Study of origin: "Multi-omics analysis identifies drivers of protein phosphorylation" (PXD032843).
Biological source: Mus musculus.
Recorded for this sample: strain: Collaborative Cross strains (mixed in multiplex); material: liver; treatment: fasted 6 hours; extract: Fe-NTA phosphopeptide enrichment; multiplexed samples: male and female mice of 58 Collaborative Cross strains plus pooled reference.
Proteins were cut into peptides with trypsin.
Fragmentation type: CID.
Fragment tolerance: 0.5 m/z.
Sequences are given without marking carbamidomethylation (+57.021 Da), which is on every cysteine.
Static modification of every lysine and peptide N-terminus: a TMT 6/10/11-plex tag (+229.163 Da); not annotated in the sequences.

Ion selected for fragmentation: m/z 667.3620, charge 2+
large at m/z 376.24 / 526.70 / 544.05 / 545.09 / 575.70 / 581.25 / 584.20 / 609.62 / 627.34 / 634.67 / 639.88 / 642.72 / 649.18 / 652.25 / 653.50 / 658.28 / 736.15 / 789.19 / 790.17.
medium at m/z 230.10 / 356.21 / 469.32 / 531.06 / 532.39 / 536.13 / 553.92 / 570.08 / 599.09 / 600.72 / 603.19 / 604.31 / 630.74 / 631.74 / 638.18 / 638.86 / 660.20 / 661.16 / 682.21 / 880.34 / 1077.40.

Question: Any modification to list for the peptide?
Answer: Modified: yes (phosphorylation on S2).

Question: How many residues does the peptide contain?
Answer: The peptide is 7 residues long.

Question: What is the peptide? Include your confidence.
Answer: GS[+79.9663]LDYLK
Certainty: 98%
Not ruled out: none in contention

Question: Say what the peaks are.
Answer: [(376.24, "y1"), (652.25, "y3"), (880.34, "y5"), (682.21, "b4"), (356.21, "b2-H3PO4"), (469.32, "b3-H3PO4"), (584.20, "b4-H3PO4"), (658.28, "precursor-H2O++")]

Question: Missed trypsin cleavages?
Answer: Zero missed sites.

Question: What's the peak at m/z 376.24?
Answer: The ion at m/z 376.24 is y1, corresponding to the last residue (K), charge 1+.

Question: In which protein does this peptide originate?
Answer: Leucine zipper protein 1 (Luzp1, Q8R4U7), residues 260 to 266.

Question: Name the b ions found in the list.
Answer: b4.